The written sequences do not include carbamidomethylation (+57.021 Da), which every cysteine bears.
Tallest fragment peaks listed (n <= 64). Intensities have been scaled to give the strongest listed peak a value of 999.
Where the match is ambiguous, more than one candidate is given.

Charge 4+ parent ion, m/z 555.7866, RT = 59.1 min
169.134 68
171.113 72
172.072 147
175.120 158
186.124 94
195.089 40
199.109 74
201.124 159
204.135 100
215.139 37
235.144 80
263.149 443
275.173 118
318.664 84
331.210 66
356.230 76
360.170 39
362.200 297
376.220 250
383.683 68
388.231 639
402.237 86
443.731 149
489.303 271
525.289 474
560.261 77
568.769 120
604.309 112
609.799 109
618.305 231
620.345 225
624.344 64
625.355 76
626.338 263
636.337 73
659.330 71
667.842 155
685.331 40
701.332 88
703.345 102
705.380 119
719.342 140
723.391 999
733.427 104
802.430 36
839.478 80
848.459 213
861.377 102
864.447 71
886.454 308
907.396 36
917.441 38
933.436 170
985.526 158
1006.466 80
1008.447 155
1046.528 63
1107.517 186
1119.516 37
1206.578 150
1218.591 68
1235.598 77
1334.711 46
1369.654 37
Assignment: KTEFRPDDFVVYPTHGVGR
Assignment confidence: confident, 99%
Alternatives: none
Mods: none; Elemental formula: C101H150N28O29; Theoretical neutral mass: 2219.1124 Da; Precursor mass error: +2.2 ppm; Intensity explained: 56%; Measured neutral mass: 2219.117 Da; Residues whose order the peaks leave open: T2-F9, V17-G18
Fragment annotation:
175.120 y1
331.210 y3
388.231 y4
525.289 y5
263.149 y5(2+)
626.338 y6
723.391 y7
362.200 y7(2+)
886.454 y8
443.731 y8(2+)
985.526 y9
1046.528 y18(2+)
568.769 b9(2+)
1235.598 b10
618.305 b10(2+)
667.842 b11(2+)
705.380 y7-H2O
1119.516 b9-NH3
560.261 b9-NH3(2+)
1218.591 b10-NH3
609.799 b10-NH3(2+)
659.330 b11-NH3(2+)
171.113 internal PT-CO
195.089 internal HG
199.109 internal PT
Looks chimeric with: KVQM[+15.9949]DTVDLMLTAGK, 3+, precursor 555.96. Ions: y2 204.135, y3 275.173, b3 356.230, y4 376.220, y5 489.303, y6 620.345, b6 719.342, y7 733.427, y8 848.459, b8 933.436

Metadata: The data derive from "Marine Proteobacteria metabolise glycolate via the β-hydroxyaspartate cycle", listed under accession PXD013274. The sample material stems from Paracoccus denitrificans PD1222. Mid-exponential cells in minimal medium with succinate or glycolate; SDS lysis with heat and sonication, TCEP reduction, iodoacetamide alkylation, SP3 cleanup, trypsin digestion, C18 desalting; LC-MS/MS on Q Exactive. The protein sample was treated with trypsin for digestion. The instrument in this experiment was Q Exactive.